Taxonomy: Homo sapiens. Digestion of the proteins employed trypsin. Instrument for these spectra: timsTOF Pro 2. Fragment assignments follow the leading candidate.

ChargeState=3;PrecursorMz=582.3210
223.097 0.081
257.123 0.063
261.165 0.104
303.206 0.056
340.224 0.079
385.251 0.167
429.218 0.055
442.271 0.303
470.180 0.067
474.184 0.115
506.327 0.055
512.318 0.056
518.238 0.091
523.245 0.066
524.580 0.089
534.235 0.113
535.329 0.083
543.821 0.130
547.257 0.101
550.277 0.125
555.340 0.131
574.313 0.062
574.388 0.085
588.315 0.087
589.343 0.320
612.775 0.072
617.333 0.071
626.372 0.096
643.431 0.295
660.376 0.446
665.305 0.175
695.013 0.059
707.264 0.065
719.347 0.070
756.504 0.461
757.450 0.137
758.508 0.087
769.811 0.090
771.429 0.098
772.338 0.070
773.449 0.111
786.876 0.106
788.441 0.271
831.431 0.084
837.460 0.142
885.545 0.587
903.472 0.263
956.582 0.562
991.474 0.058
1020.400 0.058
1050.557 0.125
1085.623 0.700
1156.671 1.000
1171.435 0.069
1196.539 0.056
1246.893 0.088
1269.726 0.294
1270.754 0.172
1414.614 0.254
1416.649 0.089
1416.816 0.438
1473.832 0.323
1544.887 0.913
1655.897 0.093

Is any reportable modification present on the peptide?
No.

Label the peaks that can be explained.
| m/z | ion |
|---|---|
| 756.504 | y6 |
| 885.545 | y7 |
| 956.582 | y8 |
| 1085.623 | y9 |
| 1156.671 | y10 |
| 1416.816 | y12 |
| 1473.832 | y13 |
| 837.460 | y15²⁺ |
| 626.372 | y11-H2O²⁺ |
| 1655.897 | y15-H2O |

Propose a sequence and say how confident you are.
AEAGFLAEAELLNLRK (firm)

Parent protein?
Transketolase (TKT, P29401), residues 87 to 102.

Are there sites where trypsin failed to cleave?
Missed sites: 1, after R15.

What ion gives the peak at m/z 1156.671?
The signal at m/z 1156.671 is annotated y10: the last 10 residues (AEAELLNLRK), charge 1+.